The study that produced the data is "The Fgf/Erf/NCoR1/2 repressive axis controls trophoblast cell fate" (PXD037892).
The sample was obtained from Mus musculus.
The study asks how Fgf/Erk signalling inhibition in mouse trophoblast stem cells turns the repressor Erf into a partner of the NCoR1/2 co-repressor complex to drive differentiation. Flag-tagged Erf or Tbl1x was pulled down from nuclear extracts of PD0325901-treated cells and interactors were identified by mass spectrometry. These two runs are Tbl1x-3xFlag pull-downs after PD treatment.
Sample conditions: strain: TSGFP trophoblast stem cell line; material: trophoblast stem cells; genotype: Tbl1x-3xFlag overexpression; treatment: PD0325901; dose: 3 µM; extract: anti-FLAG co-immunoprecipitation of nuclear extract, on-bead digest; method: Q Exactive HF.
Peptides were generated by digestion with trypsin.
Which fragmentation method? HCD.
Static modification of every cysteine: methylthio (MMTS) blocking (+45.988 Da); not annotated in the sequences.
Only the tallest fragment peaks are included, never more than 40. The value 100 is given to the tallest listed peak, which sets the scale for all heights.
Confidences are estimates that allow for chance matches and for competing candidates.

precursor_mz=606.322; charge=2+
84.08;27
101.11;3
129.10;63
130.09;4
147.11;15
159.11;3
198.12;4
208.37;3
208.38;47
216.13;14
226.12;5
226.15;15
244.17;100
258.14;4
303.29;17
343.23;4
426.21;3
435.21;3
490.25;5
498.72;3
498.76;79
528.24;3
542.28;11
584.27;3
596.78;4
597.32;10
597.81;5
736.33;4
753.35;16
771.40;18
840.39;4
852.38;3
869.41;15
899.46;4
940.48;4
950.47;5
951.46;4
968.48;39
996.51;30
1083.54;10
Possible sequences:
* KSPQGQNEVPK - 99%
Intensity explained: 82% | Bonds covered: 7 of 10 | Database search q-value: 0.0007 | From protein: pre-rRNA 2'-O-ribose RNA methyltransferase FTSJ3 (Ftsj3, Q9DBE9) | Protein positions: 575-585 | Protein's organism: Mus musculus | Measured neutral mass: 1210.629 Da
Fragment annotation:
84.08;27 immonium K-NH3
101.11;3 a1
129.10;63 y1-H2O
130.09;4 y1-NH3
147.11;15 y1
159.11;3 ?
198.12;4 b2-H2O
208.37;3 ?
208.38;47 ?
216.13;14 b2
226.12;5 int PQ
226.15;15 y2-H2O
244.17;100 y2
258.14;4 ?
303.29;17 ?
343.23;4 y3
426.21;3 b8-H2O^2
435.21;3 b8^2
490.25;5 y9-NH3^2
498.72;3 ?
498.76;79 y9^2
528.24;3 ?
542.28;11 y10^2
584.27;3 ?
596.78;4 ?
597.32;10 prec-H2O^2
597.81;5 prec-NH3^2
736.33;4 ?
753.35;16 ?
771.40;18 y7
840.39;4 ?
852.38;3 b8-NH3
869.41;15 b8
899.46;4 y8
940.48;4 a9
950.47;5 b9-H2O
951.46;4 b9-NH3
968.48;39 b9
996.51;30 y9
1083.54;10 y10